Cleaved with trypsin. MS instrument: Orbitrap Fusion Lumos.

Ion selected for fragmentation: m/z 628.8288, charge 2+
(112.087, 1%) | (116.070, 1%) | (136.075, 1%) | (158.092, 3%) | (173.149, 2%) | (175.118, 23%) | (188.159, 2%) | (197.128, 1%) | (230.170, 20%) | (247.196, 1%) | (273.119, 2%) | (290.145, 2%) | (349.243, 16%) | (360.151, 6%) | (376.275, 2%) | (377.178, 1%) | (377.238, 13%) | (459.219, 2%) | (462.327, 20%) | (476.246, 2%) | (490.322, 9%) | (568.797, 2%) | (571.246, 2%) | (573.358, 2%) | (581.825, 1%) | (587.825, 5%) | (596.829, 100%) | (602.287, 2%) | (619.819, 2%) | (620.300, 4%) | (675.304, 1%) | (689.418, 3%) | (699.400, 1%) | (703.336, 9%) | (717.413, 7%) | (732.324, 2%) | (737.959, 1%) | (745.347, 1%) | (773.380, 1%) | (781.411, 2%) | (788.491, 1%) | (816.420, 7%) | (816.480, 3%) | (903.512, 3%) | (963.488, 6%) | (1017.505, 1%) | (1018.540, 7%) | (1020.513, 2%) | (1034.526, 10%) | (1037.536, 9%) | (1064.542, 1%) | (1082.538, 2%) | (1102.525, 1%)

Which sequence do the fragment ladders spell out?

Since the precursor at m/z 628.8288 has charge 2+, its neutral mass is 1255.643 Da.

y series | from C-terminus | start H2O + H+ (19.018):
y1 175.118: +156.100 = R
y2 290.145: +115.027 = D
y3 377.178: +87.033 = S
y4 476.246: +99.068 = V
y6 620.300: +144.054 = perhaps G + S (order unknown)
Intact peptide (MH+) less the final y ion: 636.35 = a gap of unknown composition

In the b series, reading runs from the N-terminus and begins at a proton (1.007):
b1 377.238: +376.231 = F with the terminal +229.16
b2 490.322: +113.084 = L/I
b(n) 781.411: +291.089 = perhaps C(+57.02) + M (order unknown)
b(n) 1082.538: +301.127 = a gap of unknown composition
End of the b ladder to MH+ - H2O: 156.10 = R

Joining the ladders at b 490.322 and y 620.300: 147.04 = M(+15.99)

Reading, N- to C-terminus: (tmt)-FLM(ox)<144.054>VSDR (unresolved stretches are given as masses). L stands for leucine or isoleucine, which have the same mass.

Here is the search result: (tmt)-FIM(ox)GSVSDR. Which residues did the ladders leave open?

GS accounts for the 144.054 gap (calc. 144.053).
Peptide mass: 1255.643 Da (calculated).

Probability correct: 99%
Fragment ions: [(596.829, "precursor-CH4SO++"), (175.118, "y1"), (230.170, "tag ion"), (462.327, "a2"), (349.243, "a1"), (377.238, "b1"), (703.336, "y7-CH4SO"), (490.322, "b2"), (816.420, "y8-CH4SO"), (1018.540, "b8-CH4SO"), (717.413, "b5-CH4SO"), (360.151, "y3-NH3"), (620.300, "y6"), (158.092, "y1-NH3"), (903.512, "b7-CH4SO"), (816.480, "b6-CH4SO"), (573.358, "b3-CH4SO"), (476.246, "y4"), (781.411, "b5"), (290.145, "y2"), (273.119, "y2-NH3"), (602.287, "y6-H2O"), (1082.538, "b8"), (459.219, "y4-NH3"), (619.819, "precursor-H2O++"), (377.178, "y3"), (112.087, "imm R-NH3")]